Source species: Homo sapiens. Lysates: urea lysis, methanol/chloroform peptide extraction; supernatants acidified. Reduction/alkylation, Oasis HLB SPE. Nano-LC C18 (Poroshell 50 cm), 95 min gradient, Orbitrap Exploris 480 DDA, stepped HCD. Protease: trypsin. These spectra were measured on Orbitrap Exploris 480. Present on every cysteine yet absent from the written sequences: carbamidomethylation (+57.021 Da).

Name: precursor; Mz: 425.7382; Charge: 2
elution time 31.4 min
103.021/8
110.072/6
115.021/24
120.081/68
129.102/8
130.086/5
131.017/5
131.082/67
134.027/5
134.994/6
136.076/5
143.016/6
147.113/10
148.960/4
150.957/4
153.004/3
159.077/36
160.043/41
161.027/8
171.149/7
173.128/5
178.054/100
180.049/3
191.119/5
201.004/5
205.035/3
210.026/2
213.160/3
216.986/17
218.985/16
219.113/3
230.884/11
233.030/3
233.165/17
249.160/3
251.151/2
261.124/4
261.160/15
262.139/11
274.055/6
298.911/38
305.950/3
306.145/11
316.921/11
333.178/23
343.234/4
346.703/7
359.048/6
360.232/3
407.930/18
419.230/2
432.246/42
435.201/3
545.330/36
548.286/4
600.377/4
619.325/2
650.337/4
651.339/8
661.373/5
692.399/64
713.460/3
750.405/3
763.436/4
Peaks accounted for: y1 (147.11); y2 (262.14); y3 (333.18); y4 (432.25); y5 (545.33); y6 (692.40); y6²⁺ (346.70); y7 (763.44); b2 (159.08); b3 (306.15); b4 (419.23); y1-H2O (129.10); y1-NH3 (130.09); a2 (131.08); int AF-CO (191.12); int LV (213.16); int AF (219.11); int FL-CO (233.17); int FL (261.16); immonium F (120.08)
Best candidate: SAFLVADK
Certainty: secure
Competing matches: none found
Modifications: none
Monoisotopic mass: 849.4596 Da
Mass error: +2.6 ppm
Share of listed intensity explained: 50%
Protein: Endoplasmin (HSP90B1, P14625)
Species: Homo sapiens
Precursor neutral mass: 849.462 Da
Cleavage: one end was not made by the enzyme
Residues the ladder does not order: none